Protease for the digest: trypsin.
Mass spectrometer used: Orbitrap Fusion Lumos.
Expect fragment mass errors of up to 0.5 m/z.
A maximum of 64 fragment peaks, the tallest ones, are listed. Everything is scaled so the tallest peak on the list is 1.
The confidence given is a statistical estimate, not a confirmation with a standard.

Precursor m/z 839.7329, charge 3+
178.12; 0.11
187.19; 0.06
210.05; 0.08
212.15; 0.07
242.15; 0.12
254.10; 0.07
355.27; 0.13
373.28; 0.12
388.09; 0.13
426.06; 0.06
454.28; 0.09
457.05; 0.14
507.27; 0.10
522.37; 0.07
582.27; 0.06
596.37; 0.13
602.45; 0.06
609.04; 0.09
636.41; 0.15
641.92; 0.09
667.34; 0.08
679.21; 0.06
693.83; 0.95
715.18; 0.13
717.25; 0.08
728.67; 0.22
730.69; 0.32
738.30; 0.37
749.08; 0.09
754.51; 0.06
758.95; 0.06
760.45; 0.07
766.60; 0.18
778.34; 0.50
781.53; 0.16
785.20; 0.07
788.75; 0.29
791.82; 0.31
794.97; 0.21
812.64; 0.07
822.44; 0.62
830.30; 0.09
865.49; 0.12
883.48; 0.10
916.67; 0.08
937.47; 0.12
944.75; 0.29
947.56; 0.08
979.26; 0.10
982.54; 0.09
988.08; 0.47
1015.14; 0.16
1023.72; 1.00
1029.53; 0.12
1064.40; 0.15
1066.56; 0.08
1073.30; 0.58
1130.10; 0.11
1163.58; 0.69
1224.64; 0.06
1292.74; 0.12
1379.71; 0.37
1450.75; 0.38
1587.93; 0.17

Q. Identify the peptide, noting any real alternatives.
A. ASTLVASGTAAHASEPEDGENAIYR
Estimated probability: 99%

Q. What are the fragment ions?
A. [(1023.72, "y20++"), (1163.58, "y10"), (822.44, "y7"), (1073.30, "y21++"), (988.08, "y19++"), (1450.75, "y13"), (1379.71, "y12"), (944.75, "y18++"), (1587.93, "y14"), (636.41, "y5"), (355.27, "b4-H2O"), (1292.74, "y11"), (937.47, "y8"), (242.15, "b3-H2O"), (373.28, "b4"), (865.49, "y16++"), (979.26, "y19-H2O++"), (454.28, "b5-H2O"), (830.30, "y15++"), (1066.56, "y9"), (760.45, "a9"), (522.37, "y4"), (187.19, "b4++"), (602.45, "a7"), (582.27, "y10++")]